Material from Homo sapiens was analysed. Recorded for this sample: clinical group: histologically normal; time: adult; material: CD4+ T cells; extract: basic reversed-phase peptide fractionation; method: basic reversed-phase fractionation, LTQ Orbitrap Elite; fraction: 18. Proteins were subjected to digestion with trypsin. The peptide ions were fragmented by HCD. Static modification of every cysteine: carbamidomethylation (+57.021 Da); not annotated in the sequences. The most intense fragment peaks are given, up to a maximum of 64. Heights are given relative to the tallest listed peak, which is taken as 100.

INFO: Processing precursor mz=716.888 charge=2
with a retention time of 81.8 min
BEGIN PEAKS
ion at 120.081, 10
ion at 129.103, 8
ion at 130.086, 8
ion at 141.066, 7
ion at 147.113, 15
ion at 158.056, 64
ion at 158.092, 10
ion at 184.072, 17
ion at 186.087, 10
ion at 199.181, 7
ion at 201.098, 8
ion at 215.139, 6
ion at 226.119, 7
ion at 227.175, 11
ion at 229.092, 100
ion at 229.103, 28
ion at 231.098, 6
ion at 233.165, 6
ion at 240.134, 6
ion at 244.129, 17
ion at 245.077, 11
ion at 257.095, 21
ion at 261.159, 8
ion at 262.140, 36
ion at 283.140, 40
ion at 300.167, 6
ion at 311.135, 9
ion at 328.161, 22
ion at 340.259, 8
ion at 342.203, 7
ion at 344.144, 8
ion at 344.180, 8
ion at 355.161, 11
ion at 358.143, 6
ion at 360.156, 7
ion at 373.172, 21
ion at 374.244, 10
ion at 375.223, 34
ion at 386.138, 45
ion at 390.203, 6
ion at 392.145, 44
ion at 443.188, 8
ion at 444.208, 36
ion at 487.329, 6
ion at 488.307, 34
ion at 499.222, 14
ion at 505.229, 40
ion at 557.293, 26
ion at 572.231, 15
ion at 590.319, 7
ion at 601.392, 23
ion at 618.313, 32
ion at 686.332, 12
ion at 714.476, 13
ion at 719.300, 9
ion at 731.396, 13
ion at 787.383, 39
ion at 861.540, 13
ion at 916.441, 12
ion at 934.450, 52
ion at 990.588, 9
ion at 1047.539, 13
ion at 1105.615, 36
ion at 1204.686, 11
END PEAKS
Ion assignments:
147.113: y1 +K
262.140: y2 +D
375.223: y3 +L
488.307: y4 +L
601.392: y5 +L
714.476: y6 +L
861.540: y7 +F
990.588: y8 +E
1105.615: y9 +D
1204.686: y10 +V
158.056: b1 +(carb)-N
229.092: b2 +A
328.161: b3 +V
443.188: b4 +D
572.231: b5 +E
719.300: b6 +F
129.103: y1-H2O
130.086: y1-NH3
244.129: y2-H2O
311.135: b3-NH3
201.098: a2
300.167: a3
199.181: int(LL-CO)
227.175: int(LL)
233.165: int(FL-CO)
245.077: int(DE)
261.159: int(FL)
340.259: int(LLL)
342.203: int(LLD)
344.144: int(VDE)
374.244: int(FLL)
390.203: int(EFL)
392.145: int(DEF)
487.329: int(FLLL)
505.229: int(DEFL)
120.081: imm(F)
Hits:
- (carb)-NAVDEFLLLLDK (0.99)
Formula: C65H105N15O21 | Source protein: Mucosa-associated lymphoid tissue lymphoma translocation protein 1 (MALT1, Q9UDY8) | Residues: 393-404 | Species: Homo sapiens